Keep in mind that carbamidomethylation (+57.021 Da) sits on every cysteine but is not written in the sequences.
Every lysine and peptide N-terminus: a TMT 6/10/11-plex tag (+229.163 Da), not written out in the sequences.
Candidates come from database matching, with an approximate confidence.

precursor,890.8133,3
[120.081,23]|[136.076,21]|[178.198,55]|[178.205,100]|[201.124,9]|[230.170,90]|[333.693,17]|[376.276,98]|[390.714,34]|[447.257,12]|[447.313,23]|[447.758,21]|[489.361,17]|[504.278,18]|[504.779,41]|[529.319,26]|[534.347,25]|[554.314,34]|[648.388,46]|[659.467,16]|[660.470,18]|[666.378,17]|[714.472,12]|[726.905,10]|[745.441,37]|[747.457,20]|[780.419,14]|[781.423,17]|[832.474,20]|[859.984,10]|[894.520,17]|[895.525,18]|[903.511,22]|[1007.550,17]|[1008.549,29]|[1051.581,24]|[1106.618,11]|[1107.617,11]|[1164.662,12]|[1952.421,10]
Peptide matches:
#1 LGEHNINVLEGNEQFVNSAK - 0.99
Elemental formula: C111[13C]8H190N30[15N]2O37 | Explained intensity: 50% | Cleavages seen: 12 of 19 | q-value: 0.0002 | Observed mass: 2669.418 Da | Order not shown by the fragments: L1-E3, L9-Q14
Marked peaks:
376.276 → y1
230.170 → whole tag
648.388 → y4
390.714 → b5++
529.319 → b3
534.347 → y3
447.313 → y2
120.081 → Imm-F
747.457 → y5
504.278 → b7++
895.525 → y6 iso1
1007.550 → b7
666.378 → b4
333.693 → b4++
894.520 → y6
780.419 → b5
447.257 → b6++
1107.617 → b8 iso1
1106.618 → b8

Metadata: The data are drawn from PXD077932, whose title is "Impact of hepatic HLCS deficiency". Material from Mus musculus was analysed. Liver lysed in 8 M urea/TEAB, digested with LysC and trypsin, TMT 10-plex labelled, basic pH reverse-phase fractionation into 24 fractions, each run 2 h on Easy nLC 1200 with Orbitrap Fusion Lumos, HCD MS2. The enzyme used for digestion was trypsin. These are HCD spectra acquired on Orbitrap Fusion Lumos.